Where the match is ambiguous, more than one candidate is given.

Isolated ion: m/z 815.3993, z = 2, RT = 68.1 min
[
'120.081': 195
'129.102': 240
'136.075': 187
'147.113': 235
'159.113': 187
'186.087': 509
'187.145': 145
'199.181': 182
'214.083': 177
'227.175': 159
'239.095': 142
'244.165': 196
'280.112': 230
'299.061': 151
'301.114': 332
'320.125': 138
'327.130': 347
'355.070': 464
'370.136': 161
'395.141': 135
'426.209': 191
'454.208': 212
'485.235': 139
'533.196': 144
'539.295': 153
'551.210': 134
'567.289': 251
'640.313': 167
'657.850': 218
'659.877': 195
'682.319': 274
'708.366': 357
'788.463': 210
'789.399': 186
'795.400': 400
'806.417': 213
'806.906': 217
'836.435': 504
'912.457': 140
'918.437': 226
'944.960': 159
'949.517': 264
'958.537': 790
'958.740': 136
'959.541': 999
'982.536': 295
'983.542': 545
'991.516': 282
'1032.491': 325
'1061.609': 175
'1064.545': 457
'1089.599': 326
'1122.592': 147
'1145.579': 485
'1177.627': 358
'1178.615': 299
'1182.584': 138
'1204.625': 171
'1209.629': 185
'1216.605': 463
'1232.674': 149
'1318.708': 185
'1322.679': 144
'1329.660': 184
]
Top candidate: NADLALNEDVEDLAK
Estimated confidence: confident
Mods: none | Formula: C68H112N18O28 | Calculated mass: 1628.7893 Da | Mass error: -3.2 ppm | Backbone bonds with an ion: 8 of 14 | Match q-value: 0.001 | Neutral mass: 1628.784 Da | Order not shown by the fragments: N1-A2, D9-A14
Identified fragments: b2+ 186.087 | y11+ 1216.605 | b3+ 301.114 | y9+ 1032.491 | y1-H2O+ 129.102 | y1+ 147.113 | y8+ 918.437 | y7+ 789.399 | b5+ 485.235

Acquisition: Digestion enzyme: trypsin. Precursors were fragmented using HCD; instrument: LTQ Orbitrap.